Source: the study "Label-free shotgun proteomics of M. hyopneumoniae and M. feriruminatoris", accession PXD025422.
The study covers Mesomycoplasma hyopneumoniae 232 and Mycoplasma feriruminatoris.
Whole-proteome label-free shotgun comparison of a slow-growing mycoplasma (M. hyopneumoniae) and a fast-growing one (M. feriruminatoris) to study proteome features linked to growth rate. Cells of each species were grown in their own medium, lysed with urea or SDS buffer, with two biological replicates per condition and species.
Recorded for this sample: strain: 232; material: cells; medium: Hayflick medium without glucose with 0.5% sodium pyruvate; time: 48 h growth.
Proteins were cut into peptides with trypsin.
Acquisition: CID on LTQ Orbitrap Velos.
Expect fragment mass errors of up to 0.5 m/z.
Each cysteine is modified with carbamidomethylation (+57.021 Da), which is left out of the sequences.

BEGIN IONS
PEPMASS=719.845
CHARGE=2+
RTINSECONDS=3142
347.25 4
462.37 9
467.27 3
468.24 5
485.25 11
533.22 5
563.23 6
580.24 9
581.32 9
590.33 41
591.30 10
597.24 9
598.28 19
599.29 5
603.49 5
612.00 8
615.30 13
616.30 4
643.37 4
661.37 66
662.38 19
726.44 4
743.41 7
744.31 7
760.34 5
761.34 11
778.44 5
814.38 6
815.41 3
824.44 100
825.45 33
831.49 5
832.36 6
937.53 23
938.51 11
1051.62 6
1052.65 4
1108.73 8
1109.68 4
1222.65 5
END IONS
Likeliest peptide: TDNGNLYAGADSLK [99%]
Formula: C60H95N17O24
Calculated monoisotopic mass: 1437.6736 Da
Explained intensity: 87%
Backbone bonds with an ion: 10 of 13
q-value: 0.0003
Measured neutral mass: 1437.675 Da
Residues whose order the peaks leave open: T1-D2, S12-K14
Fragment annotation:
824.44 → y8
661.37 → y7
590.33 → y6
825.45 → y8 M+1
937.53 → y9
598.28 → b6-NH3
662.38 → y7 M+1
615.30 → b6
761.34 → b7-NH3
485.25 → b5-NH3
938.51 → y9 M+1
591.30 → y6 M+1
597.24 → b6-H2O
462.37 → y4
1108.73 → y11
612.00 → y12 2+
832.36 → b8-NH3
1051.62 → y10
760.34 → b7-H2O
831.49 → b8-H2O
599.29 → b6-NH3 M+1
1222.65 → y12
533.22 → y5
778.44 → b7
1109.68 → y11 M+1
616.30 → b6 M+1
347.25 → y3
1052.65 → y10 M+1
643.37 → y7-H2O